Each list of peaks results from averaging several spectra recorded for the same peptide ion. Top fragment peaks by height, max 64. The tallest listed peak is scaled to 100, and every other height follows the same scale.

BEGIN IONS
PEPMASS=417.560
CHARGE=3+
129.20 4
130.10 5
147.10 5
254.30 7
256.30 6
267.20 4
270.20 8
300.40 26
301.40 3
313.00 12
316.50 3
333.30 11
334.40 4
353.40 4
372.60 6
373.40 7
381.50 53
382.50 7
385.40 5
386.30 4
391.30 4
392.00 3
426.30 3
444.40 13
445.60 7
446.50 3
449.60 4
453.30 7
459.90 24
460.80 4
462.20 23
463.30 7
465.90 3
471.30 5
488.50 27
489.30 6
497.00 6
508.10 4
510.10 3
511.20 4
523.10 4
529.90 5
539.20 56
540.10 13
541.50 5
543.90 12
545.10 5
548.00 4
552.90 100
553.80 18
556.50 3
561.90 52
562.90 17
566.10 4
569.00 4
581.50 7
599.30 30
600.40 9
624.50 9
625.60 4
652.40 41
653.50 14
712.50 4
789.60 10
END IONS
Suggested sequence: PRVWIHEGEK
Reliability: 99%
Other contenders: none
Modifications: none; Calculated mass: 1249.6568 Da; Share of listed intensity explained: 55%; Bond coverage: 7 of 9; Source protein: Fructose-bisphosphate aldolase (fba1, P36580); Residues: 330-339; Protein's organism: Schizosaccharomyces pombe; Order not fixed by the main ion series: P1-R2, V3-W4
Interpreted peaks: 147.10 y1 | 254.30 b2 | 270.20 b4^2 | 300.40 y5^2 or y7^3 | 333.30 y3 | 459.90 b7^2 | 462.20 y4 | 463.30 y4 13C | 488.50 b8^2 | 539.20 b4 | 540.10 b4 13C | 543.90 b9-18^2 | 552.90 b9^2 | 599.30 y5 | 600.40 y5 13C | 652.40 b5 | 653.50 b5 13C | 712.50 y6 | 789.60 b6

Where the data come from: The origin of the sample is Schizosaccharomyces pombe. Fragmentation was done with CID. Expect fragment mass errors of up to 0.5 m/z.